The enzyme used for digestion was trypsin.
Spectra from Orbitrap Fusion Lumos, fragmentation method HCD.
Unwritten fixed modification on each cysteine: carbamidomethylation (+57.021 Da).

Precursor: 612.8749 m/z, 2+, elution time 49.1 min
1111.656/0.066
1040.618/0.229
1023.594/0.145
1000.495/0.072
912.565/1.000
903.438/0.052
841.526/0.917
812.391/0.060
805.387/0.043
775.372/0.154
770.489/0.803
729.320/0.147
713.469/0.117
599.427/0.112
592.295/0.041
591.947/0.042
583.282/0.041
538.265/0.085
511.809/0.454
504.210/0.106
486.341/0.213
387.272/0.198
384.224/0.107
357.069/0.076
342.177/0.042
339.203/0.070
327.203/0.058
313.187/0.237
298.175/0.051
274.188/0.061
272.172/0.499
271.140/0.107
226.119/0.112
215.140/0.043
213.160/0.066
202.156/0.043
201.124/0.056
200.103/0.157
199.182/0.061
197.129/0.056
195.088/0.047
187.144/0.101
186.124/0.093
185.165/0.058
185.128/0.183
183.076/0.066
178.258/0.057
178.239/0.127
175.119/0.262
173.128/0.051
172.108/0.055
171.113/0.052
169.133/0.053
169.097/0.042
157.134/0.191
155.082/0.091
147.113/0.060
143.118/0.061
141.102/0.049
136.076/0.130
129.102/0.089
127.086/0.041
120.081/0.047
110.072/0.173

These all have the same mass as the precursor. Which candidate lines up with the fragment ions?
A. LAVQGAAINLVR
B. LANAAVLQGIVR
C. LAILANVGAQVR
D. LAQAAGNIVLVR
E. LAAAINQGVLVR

D fits best.

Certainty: 99%
Annotation: 157.134 -> a2, 172.108 -> internal-AQ-CO, 175.119 -> y1, 185.128 -> b2, 185.165 -> internal-IV-CO, 200.103 -> internal-AQ, 213.160 -> internal-IV, 271.140 -> internal-AQA, 274.188 -> y2, 313.187 -> b3, 327.203 -> internal-NIV, 342.177 -> internal-AQAA, 384.224 -> b4, 387.272 -> y3, 486.341 -> y4, 599.427 -> y5, 713.469 -> y6, 770.489 -> y7, 841.526 -> y8, 912.565 -> y9, 1023.594 -> y10-NH3, 1040.618 -> y10, 1111.656 -> y11